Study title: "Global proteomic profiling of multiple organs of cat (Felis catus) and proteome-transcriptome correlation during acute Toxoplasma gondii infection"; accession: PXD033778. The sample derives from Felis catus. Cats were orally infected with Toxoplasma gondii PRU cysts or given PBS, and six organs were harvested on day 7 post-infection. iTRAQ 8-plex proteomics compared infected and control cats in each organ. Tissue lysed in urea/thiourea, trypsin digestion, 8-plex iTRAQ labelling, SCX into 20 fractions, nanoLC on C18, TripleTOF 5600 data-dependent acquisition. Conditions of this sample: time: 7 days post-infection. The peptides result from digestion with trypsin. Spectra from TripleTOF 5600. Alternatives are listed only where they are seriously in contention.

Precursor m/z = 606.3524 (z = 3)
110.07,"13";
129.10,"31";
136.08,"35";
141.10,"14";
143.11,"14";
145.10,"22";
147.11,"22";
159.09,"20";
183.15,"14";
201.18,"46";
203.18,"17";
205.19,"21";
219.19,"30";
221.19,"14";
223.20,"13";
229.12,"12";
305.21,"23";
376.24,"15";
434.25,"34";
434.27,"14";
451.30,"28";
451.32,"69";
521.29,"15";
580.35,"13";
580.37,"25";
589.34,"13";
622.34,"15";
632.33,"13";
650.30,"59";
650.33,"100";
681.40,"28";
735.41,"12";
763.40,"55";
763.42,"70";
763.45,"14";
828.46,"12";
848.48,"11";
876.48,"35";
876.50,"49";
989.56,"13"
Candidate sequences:
1. [iTRAQ8plex]-ESELLLFTEK[iTRAQ8plex] (prob. 0.99)
Modified residues: an iTRAQ 8-plex tag on the N-terminus and an iTRAQ 8-plex tag on K10; Molecular formula: C69[13C]14H137N17[15N]2O25; Monoisotopic mass: 1816.0443 Da; Precursor mass error: -4.9 ppm; Explained intensity: 42%; Backbone bonds with an ion: 9 of 9; Protein match: Coiled-coil domain containing 186 (CCDC186, A0ABI7W2S1); Protein's organism: Felis catus; Observed mass: 1816.035 Da; Order taken from the database: none
Identified fragments:
451.32: y1
580.37: y2
681.40: y3
434.25: b1
521.29: b2
650.33: b3
763.42: b4
876.50: b5
989.56: b6
632.33: b3-18
622.34: a3
305.21: tag ion